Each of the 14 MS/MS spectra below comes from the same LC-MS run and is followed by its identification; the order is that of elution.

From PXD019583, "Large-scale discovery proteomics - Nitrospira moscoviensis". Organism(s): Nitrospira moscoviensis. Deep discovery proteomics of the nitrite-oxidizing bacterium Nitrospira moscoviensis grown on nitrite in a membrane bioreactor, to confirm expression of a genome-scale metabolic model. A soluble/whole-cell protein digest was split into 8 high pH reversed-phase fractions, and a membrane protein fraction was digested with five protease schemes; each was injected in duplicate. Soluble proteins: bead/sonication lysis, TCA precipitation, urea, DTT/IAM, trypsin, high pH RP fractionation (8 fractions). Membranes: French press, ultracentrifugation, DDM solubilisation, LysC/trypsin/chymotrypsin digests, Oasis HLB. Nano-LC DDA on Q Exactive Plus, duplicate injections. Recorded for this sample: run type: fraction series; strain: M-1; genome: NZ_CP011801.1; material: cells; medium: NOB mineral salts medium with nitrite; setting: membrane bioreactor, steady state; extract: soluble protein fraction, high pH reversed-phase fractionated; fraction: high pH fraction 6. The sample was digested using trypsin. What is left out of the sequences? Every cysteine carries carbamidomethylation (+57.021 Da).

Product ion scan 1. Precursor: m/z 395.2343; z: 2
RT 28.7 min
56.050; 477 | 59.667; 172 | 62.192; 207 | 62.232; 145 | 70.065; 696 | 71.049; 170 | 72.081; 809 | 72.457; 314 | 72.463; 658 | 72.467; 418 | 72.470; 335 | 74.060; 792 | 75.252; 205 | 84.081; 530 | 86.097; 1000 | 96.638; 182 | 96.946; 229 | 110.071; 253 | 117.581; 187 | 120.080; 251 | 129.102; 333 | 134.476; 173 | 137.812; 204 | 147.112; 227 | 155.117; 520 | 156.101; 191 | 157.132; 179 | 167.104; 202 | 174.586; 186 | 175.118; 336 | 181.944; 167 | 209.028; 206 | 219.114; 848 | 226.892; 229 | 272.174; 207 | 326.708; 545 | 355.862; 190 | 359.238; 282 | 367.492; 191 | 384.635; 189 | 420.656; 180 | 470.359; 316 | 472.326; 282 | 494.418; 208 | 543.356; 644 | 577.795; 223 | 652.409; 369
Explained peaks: 175.118 y1, 359.238 y3, 472.326 y4, 543.356 y5, 219.114 a2, 72.081 imm(V), 86.097 imm(L/I)
Top candidate: M(ox)VAIALR (95%)

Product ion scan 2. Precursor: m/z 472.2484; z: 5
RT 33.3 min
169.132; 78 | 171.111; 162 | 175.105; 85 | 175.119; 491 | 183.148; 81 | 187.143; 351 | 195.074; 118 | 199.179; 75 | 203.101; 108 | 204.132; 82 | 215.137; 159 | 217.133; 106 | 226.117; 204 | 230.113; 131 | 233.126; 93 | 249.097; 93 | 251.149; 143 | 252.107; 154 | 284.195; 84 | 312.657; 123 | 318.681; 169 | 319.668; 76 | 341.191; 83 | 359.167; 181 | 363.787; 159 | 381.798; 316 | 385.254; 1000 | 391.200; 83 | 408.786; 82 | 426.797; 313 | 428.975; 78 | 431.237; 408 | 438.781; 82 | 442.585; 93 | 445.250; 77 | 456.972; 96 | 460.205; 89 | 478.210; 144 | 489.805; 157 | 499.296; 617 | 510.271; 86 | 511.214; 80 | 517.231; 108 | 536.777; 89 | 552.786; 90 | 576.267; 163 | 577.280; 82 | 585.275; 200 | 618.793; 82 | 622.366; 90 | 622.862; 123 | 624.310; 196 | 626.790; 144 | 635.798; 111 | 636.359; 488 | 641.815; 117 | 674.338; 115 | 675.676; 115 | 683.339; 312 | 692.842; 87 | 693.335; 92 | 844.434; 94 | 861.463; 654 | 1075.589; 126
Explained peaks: 175.119 y1, 385.254 y3, 499.296 y4, 636.359 y5, 318.681 y5^2, 861.463 y7, 431.237 y7^2, 1075.589 y9, 442.585 y11^3, 215.137 b2, 585.275 b10^2, 641.815 b11^2, 844.434 y7-NH3, 576.267 b10-H2O^2, 683.339 b12-H2O^2, 187.143 a2, 203.101 internal-TT, 226.117 internal-PQ, 230.113 internal-TQ, 251.149 internal-HL, 252.107 internal-HN, 460.205 internal-TTQE
Top candidate: LTTQEHGQHHLTIPQHNPLR (90%)

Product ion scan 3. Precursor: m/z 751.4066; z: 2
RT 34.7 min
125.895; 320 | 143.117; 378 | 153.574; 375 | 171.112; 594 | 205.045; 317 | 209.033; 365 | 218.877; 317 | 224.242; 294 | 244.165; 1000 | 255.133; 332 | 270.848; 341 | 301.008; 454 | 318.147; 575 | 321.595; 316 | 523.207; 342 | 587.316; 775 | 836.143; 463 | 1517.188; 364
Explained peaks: 244.165 y2, 587.316 y5, 171.112 b2, 318.147 b3, 143.117 a2
Top candidate: GIM(ox)EQVIKPVM(ox)PK (90%)

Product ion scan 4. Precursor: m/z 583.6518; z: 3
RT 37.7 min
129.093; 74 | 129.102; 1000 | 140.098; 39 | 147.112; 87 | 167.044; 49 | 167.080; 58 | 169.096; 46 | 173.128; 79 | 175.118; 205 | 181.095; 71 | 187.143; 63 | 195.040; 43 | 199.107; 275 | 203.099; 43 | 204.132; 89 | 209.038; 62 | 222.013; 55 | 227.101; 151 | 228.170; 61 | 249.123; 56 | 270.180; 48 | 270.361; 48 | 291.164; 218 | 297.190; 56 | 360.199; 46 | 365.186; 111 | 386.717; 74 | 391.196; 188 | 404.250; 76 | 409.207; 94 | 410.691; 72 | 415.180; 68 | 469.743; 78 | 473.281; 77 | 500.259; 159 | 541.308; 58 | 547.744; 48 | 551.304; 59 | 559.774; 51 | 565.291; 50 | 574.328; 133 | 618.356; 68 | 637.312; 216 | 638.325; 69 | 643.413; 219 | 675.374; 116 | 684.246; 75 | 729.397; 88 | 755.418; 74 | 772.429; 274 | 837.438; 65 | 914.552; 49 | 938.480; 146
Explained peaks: 147.112 y1, 204.132 y2, 291.164 y3, 404.250 y4, 541.308 y5, 228.170 b2, 129.102 y1-H2O, 638.325 y12-H2O^2
Top candidate: VKLDNGHM(ox)ILAHISGK (90%)

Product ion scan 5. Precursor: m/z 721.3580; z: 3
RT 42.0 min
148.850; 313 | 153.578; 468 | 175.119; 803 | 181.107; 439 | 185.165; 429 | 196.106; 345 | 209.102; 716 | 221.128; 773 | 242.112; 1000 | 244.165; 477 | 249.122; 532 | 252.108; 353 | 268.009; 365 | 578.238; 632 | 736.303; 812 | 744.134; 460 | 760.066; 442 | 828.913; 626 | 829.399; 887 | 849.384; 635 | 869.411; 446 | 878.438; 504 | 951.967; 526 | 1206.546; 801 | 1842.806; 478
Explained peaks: 175.119 y1, 578.238 y4, 736.303 y6, 849.384 y7, 1206.546 y10, 828.913 y14^2, 878.438 y15^2, 951.967 y16^2, 242.112 b3-H2O, 221.128 internal-TF-CO, 249.122 internal-TF, 252.108 internal-HN
Top candidate: GTTFVIVTHNDKLSAQCDR (90%)

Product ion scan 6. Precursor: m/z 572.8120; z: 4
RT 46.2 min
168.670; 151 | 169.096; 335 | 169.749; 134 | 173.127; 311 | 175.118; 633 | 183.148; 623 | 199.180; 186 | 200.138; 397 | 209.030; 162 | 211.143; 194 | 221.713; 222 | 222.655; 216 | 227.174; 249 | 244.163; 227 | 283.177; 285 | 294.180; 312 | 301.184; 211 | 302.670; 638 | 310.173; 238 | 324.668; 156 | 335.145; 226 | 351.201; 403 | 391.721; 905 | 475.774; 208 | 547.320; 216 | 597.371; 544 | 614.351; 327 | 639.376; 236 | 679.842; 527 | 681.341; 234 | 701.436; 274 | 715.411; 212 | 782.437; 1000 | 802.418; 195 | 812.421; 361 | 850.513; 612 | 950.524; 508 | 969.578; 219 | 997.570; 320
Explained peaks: 244.163 y2, 301.184 y3, 614.351 y6, 782.437 y8, 391.721 y8^2, 950.524 y10, 475.774 y10^2, 802.418 b16^2, 283.177 y3-H2O
Top candidate: AGPLAEM(ox)LKEPGKPAPAALEGPK (90%)

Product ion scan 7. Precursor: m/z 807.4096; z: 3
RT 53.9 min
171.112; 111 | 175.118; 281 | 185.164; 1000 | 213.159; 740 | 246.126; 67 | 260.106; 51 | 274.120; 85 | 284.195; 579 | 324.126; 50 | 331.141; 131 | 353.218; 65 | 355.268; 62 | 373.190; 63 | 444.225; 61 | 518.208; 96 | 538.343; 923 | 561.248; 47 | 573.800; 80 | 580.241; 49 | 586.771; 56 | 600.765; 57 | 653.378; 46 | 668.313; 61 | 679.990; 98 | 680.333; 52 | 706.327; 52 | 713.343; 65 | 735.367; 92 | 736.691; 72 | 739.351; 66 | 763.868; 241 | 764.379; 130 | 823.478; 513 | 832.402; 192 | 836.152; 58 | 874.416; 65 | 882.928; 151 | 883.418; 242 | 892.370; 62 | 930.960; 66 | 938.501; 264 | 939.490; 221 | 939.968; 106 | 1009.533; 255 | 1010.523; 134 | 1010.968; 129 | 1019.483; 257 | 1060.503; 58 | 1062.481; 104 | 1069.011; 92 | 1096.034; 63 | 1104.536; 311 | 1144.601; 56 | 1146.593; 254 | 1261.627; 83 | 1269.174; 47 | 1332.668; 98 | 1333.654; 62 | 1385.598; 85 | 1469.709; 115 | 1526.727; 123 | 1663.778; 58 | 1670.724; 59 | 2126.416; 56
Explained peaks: 175.118 y1, 538.343 y4, 653.378 y5, 823.478 y7, 938.501 y8, 1009.533 y9, 1146.593 y10, 573.800 y10^2, 1261.627 y11, 1332.668 y12, 1469.709 y13, 735.367 y13^2, 1526.727 y14, 763.868 y14^2, 1663.778 y15, 832.402 y15^2, 882.928 y16^2, 1019.483 y18^2, 1069.011 y19^2, 1104.536 y20^2, 736.691 y20^3, 213.159 b2, 284.195 b3, 874.416 y16-NH3^2, 930.960 y17-NH3^2, 1010.968 y18-NH3^2, 1060.503 y19-NH3^2, 1096.034 y20-NH3^2, 185.164 a2, 171.112 internal-VA, 246.126 internal-CL-CO, 260.106 internal-VC, 274.120 internal-CL, 324.126 internal-HAD, 331.141 internal-AVC, 373.190 internal-VCL, 444.225 internal-AVCL
Top candidate: LVAVCLTHGHADHADGLDHLLR (99%)

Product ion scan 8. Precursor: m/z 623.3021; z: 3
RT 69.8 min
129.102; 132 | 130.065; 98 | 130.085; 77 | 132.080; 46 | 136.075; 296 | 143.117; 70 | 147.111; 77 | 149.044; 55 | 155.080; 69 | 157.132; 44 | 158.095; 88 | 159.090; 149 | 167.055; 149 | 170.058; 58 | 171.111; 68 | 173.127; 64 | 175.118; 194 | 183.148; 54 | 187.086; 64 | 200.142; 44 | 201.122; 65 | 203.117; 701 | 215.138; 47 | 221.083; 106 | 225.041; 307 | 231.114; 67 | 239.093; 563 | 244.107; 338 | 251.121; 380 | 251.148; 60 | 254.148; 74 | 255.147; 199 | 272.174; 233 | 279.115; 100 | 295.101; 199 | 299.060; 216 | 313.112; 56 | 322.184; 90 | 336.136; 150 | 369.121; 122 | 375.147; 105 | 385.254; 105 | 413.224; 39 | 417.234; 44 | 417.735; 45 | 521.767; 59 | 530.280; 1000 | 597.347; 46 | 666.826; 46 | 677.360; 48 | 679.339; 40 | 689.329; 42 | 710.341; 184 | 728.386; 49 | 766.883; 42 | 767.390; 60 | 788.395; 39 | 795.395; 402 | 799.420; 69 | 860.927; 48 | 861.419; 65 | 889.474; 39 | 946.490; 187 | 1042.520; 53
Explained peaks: 175.118 y1, 272.174 y2, 385.254 y3, 677.360 y5, 417.234 y6^2, 530.280 y8^2, 666.826 y11^2, 710.341 y12^2, 766.883 y13^2, 795.395 y14^2, 860.927 y15^2, 279.115 b2, 336.136 b3, 158.095 y1-NH3, 255.147 y2-NH3, 1042.520 y8-NH3, 521.767 y8-NH3^2, 251.121 a2, 143.117 internal-GL-CO, 171.111 internal-GL, 173.127 internal-LS-CO, 201.122 internal-LS, 788.395 internal-PERYEL, 136.075 imm(Y), 417.735 y6^2 iso1, 767.390 y13^2 iso1
Top candidate: FMGLSSADPERYELPR (99%)

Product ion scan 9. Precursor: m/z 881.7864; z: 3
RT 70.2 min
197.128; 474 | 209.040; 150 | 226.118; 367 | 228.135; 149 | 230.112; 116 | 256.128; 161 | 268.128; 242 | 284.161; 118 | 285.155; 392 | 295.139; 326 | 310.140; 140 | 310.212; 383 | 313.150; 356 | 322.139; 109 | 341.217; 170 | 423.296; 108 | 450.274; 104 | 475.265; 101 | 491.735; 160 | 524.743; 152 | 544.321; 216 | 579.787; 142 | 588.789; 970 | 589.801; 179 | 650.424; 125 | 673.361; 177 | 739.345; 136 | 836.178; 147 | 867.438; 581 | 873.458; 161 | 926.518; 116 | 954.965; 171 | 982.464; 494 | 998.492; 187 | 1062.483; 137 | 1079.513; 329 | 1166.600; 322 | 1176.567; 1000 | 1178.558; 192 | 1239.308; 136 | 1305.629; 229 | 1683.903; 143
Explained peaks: 544.321 y5, 673.361 y6, 867.438 y8, 982.464 y9, 491.735 y9^2, 1079.513 y10, 1176.567 y11, 588.789 y11^2, 1305.629 y12, 954.965 y17^2, 226.118 b3, 313.150 b4, 284.161 y3-NH3, 1062.483 y10-NH3, 579.787 y11-H2O^2, 295.139 b4-H2O, 285.155 a4, 197.128 internal-PV, 228.135 internal-IN, 230.112 internal-TQ, 256.128 internal-PAS, 310.140 internal-PPD, 310.212 internal-PVI, 341.217 internal-IIN, 423.296 internal-PVII, 650.424 internal-PVIINL
Top candidate: GPASPVIINLFTQEPPDGHESRPGK (90%)

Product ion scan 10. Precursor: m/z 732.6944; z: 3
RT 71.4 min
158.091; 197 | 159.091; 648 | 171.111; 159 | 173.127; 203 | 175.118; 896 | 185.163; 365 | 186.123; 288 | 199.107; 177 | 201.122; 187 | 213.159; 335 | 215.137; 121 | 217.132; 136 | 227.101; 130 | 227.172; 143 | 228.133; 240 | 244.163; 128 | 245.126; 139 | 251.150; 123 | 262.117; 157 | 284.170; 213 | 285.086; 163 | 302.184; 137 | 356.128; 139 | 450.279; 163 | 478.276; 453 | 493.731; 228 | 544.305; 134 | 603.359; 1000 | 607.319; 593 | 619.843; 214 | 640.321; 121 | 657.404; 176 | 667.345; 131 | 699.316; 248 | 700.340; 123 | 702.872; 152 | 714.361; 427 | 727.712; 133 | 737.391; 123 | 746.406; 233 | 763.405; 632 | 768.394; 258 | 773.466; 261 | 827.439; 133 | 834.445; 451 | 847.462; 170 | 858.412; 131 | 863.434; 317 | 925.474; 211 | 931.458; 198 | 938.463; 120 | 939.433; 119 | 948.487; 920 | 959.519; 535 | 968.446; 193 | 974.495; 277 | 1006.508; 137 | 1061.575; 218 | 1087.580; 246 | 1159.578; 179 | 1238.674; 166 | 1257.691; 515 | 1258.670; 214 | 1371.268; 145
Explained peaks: 175.118 y1, 478.276 y4, 607.319 y5, 763.405 y7, 834.445 y8, 948.487 y9, 1061.575 y10, 640.321 y12^2, 227.101 b2, 158.091 y1-NH3, 931.458 y9-NH3, 356.128 b3-H2O, 699.316 b7-H2O, 493.731 b10-H2O^2, 199.107 a2, 228.133 internal-AGV
Top candidate: EPM(ox)KGSASISMINAGVEGFVR (85%)

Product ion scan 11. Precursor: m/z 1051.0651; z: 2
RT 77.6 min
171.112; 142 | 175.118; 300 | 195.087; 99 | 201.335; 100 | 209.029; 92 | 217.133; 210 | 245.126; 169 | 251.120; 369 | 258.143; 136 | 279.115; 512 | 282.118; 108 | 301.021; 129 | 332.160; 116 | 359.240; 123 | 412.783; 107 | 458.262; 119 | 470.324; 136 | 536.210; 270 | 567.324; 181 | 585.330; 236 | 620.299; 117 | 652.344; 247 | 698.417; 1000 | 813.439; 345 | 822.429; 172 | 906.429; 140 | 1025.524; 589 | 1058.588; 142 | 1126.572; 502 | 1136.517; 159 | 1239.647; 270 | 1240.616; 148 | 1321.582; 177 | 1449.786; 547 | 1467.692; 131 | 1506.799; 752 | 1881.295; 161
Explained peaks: 175.118 y1, 359.240 y3, 585.330 y5, 698.417 y6, 813.439 y7, 1025.524 y9, 1126.572 y10, 1239.647 y11, 1449.786 y13, 1506.799 y14, 822.429 y15^2, 171.112 b2, 258.143 b3, 458.262 b5, 652.344 b7, 567.324 y5-H2O, 1058.588 b11-H2O, 195.087 internal-HG, 282.118 internal-SHG
Top candidate: AVSLSHGPLLTPDDLPEAIR (99%)

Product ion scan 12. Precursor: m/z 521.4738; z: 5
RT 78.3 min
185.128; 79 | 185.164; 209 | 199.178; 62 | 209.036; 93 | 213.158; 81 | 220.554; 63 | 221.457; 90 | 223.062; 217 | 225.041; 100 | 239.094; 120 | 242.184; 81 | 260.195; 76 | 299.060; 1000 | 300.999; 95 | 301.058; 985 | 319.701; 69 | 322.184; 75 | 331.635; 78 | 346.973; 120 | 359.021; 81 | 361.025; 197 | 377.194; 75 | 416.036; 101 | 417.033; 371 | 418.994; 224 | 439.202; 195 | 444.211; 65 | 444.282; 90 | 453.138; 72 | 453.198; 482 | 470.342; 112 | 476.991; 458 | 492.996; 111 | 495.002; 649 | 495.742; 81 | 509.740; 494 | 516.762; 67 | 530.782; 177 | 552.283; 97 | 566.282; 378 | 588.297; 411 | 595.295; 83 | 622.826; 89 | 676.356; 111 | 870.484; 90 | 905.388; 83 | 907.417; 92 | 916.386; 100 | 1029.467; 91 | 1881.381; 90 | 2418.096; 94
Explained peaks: 260.195 y2, 530.782 y9^2, 588.297 y10^2, 905.388 b8, 453.198 b8^2, 509.740 b9^2, 566.282 b10^2, 622.826 b11^2, 242.184 y2-H2O, 322.184 internal-AHL
Top candidate: LMHGEEAHLLLALDDEERASLLK (90%)

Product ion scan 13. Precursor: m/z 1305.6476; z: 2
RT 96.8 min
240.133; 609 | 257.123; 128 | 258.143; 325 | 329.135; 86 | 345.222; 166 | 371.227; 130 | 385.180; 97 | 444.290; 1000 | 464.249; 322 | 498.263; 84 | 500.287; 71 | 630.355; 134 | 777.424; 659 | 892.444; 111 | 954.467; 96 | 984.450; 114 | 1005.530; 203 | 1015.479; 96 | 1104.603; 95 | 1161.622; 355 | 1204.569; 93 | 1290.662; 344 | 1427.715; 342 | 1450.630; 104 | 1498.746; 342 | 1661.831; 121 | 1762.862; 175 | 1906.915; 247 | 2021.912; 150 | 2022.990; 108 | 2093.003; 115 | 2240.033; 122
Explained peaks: 345.222 y3, 444.290 y4, 630.355 y6, 777.424 y7, 892.444 y8, 1005.530 y9, 1104.603 y10, 1161.622 y11, 1290.662 y12, 1427.715 y13, 1498.746 y14, 1661.831 y15, 1762.862 y16, 1906.915 y18, 2021.912 y19, 2093.003 y20, 2240.033 y21, 258.143 b3, 371.227 b4, 240.133 b3-H2O, 500.287 b5-H2O
Top candidate: GTVIFADGSTYAHEGVLDFADVGLR (90%)

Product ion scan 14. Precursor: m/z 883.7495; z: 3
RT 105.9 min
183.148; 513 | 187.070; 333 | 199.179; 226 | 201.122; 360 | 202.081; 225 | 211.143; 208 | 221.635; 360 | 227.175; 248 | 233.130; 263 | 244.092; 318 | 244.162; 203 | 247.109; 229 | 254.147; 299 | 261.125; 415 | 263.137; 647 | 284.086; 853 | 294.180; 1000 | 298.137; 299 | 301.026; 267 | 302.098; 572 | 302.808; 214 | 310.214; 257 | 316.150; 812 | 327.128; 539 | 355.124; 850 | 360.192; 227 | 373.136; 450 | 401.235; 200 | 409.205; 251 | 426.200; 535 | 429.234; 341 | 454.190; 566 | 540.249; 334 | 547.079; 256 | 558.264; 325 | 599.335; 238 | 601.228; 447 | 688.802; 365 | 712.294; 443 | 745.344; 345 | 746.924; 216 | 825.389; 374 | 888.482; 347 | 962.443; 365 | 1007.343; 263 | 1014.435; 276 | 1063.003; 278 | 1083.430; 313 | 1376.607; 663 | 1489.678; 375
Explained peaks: 294.180 y2, 409.205 y3, 540.249 y4, 712.294 y6, 825.389 y7, 962.443 y8, 1376.607 y12, 688.802 y12^2, 1489.678 y13, 745.344 y13^2, 187.070 b2, 302.098 b3, 373.136 b4, 284.086 b3-H2O, 355.124 b4-H2O, 454.190 b5-H2O, 601.228 b6-H2O, 199.179 internal-IL-CO, 201.122 internal-LS, 227.175 internal-IL, 233.130 internal-M(ox)I-CO, 244.092 internal-GDA, 247.109 internal-VM(ox), 261.125 internal-M(ox)I, 298.137 internal-LSD-H2O, 316.150 internal-LSD, 360.192 internal-VM(ox)I, 429.234 internal-ILSD
Top candidate: EGDAVM(ox)ILSDILGLEDHLGDMDFK (90%)